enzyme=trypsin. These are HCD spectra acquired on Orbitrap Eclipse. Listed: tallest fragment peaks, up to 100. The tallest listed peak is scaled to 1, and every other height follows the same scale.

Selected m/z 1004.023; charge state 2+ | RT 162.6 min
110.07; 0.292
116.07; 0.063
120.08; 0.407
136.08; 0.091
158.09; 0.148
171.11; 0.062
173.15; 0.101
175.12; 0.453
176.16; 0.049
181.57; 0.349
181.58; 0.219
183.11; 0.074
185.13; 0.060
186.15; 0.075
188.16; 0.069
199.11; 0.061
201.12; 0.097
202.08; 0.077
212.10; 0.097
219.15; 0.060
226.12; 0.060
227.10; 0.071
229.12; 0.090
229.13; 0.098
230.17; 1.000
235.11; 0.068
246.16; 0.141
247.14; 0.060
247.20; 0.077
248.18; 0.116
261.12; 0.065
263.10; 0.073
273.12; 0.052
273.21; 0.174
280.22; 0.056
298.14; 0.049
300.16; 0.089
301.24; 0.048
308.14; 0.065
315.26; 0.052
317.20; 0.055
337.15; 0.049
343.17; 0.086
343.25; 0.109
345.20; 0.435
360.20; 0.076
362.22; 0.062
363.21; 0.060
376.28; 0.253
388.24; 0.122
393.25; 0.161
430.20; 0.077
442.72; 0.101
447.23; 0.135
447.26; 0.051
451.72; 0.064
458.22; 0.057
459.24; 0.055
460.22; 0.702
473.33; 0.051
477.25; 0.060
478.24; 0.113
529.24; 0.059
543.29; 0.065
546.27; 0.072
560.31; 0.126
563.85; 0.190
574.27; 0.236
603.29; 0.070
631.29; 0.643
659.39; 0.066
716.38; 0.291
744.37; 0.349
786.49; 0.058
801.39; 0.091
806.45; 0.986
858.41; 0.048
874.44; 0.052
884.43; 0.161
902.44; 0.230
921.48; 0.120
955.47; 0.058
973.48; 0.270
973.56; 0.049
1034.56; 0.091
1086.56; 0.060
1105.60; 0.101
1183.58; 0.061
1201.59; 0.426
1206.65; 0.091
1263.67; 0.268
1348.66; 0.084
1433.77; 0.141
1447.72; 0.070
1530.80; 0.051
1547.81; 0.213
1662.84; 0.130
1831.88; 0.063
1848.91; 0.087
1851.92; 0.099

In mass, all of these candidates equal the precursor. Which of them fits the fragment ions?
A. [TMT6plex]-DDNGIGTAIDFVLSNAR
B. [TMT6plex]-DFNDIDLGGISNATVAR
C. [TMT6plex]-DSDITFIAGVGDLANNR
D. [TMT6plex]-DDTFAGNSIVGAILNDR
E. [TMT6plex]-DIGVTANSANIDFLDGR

Candidate A. The number of matched b and y ions is 27 for A, 4 for B, 3 for C, 5 for D and 4 for E.

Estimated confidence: high, 99%
Peak assignments: [(175.12, "y1"), (246.16, "y2"), (360.20, "y3"), (447.23, "y4"), (560.31, "y5"), (659.39, "y6"), (806.45, "y7"), (921.48, "y8"), (1034.56, "y9"), (1105.60, "y10"), (1206.65, "y11"), (1263.67, "y12"), (1433.77, "y14"), (1547.81, "y15"), (1662.84, "y16"), (345.20, "b1"), (460.22, "b2"), (574.27, "b3"), (631.29, "b4"), (744.37, "b5"), (801.39, "b6"), (902.44, "b7"), (973.48, "b8"), (1086.56, "b9"), (1201.59, "b10"), (1348.66, "b11"), (1447.72, "b12"), (158.09, "y1-NH3"), (229.13, "y2-NH3"), (343.17, "y3-NH3"), (430.20, "y4-NH3"), (543.29, "y5-NH3"), (1530.80, "y15-NH3"), (884.43, "b7-H2O"), (955.47, "b8-H2O"), (1183.58, "b10-H2O"), (317.20, "a1"), (546.27, "a3"), (603.29, "a4"), (716.38, "a5"), (874.44, "a7"), (171.11, "internal GI"), (183.11, "internal LS-H2O"), (185.13, "internal AI"), (201.12, "internal LS"), (202.08, "internal SN"), (219.15, "internal FV-CO"), (229.12, "internal ID"), (235.11, "internal DF-CO"), (247.14, "internal FV"), (263.10, "internal DF"), (273.12, "internal SNA"), (300.16, "internal AID"), (120.08, "imm. F"), (230.17, "intact tag")]